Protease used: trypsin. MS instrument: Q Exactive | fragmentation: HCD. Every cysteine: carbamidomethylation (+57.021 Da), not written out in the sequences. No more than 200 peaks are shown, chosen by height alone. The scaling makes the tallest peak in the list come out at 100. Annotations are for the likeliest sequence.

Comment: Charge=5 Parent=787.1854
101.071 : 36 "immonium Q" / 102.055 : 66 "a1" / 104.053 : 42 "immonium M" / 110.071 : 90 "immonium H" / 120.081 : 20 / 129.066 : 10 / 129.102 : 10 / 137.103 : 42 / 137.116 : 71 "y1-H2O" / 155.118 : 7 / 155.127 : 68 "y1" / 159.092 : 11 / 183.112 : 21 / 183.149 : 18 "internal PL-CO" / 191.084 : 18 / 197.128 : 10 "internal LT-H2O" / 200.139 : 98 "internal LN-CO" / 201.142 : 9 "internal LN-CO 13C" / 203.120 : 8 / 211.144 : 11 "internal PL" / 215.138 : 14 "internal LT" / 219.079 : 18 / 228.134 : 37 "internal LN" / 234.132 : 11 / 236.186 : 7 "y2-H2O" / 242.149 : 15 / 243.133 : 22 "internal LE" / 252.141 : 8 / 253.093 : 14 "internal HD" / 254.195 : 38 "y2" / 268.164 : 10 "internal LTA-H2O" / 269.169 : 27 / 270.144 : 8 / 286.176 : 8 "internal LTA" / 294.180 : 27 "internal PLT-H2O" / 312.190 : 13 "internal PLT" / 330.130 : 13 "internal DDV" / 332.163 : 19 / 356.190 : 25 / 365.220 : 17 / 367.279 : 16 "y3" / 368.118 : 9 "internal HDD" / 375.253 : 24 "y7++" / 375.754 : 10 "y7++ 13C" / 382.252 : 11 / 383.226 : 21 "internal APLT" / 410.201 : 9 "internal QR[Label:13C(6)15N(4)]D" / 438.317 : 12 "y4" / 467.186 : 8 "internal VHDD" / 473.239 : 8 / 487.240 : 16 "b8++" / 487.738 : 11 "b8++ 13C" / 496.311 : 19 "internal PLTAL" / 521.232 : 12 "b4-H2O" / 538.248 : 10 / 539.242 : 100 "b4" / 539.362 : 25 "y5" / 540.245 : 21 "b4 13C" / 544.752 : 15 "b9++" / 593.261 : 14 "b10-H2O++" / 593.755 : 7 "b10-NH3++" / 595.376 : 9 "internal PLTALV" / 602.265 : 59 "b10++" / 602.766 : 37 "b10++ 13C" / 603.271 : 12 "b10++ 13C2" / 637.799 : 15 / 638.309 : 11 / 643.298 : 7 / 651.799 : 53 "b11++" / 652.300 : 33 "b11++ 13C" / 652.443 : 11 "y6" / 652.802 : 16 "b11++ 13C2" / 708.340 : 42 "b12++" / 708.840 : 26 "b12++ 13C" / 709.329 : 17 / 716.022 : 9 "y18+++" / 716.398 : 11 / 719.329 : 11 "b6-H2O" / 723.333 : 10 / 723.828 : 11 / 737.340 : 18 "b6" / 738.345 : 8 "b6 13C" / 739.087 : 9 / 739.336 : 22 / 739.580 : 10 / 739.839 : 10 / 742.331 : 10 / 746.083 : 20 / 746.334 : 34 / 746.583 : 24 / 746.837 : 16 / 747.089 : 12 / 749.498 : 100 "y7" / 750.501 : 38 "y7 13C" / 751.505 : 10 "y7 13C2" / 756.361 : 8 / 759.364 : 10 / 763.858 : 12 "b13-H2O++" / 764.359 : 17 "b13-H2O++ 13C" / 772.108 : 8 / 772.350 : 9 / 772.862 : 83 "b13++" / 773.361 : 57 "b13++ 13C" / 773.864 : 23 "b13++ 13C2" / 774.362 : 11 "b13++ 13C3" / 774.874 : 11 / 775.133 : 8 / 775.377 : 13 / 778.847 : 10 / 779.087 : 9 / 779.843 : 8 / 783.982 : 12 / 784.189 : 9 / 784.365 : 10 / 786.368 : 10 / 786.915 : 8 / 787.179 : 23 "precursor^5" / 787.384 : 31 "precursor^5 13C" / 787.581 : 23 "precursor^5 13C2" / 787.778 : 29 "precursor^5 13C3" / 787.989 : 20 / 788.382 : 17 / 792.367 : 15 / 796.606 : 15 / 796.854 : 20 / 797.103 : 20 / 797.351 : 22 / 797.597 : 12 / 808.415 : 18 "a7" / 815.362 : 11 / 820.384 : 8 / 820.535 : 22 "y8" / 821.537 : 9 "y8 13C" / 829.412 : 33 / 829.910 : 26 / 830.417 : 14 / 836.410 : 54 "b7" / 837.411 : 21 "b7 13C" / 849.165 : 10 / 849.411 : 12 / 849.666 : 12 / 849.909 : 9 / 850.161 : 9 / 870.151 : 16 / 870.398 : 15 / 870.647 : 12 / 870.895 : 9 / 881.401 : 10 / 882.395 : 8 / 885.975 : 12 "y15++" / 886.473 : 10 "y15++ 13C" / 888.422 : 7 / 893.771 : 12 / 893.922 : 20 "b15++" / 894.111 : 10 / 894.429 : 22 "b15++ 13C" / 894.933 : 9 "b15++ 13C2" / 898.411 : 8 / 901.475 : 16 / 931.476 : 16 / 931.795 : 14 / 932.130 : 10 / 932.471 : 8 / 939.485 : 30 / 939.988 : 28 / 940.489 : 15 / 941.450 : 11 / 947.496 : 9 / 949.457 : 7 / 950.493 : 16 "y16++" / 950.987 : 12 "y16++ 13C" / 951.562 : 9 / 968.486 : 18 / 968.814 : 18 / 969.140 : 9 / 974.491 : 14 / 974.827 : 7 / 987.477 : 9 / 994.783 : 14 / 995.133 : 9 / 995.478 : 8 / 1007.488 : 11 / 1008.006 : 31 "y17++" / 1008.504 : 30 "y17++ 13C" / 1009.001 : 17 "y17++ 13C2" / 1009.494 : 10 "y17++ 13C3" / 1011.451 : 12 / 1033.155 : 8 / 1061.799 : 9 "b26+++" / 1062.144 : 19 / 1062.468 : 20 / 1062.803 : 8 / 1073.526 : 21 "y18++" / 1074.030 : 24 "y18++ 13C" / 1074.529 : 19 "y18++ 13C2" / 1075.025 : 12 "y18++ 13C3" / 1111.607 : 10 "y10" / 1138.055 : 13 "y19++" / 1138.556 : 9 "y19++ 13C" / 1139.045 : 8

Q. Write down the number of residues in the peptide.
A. 33 residues long.

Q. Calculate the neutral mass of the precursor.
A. (m/z − 1.00728) × 5 = 3930.891 Da.

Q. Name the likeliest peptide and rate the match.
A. {"EQR[Label:13C(6)15N(4)]DPTVHDDVLELEMDELNR[Label:13C(6)15N(4)]HECMAPLTALVK[Label:13C(6)15N(2)]": "99%"}

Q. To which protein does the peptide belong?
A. DNA-dependent protein kinase catalytic subunit (PRKDC, P78527), residues 2070 to 2102.

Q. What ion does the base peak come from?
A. The identity of the m/z 749.498 peak is y7: the last 7 residues (PLTALVK), charge 1+.

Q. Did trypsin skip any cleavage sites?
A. None.

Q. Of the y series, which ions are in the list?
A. y1, y2, y3, y4, y5, y6, y7, y8, y10, y15, y16, y17, y18 and y19.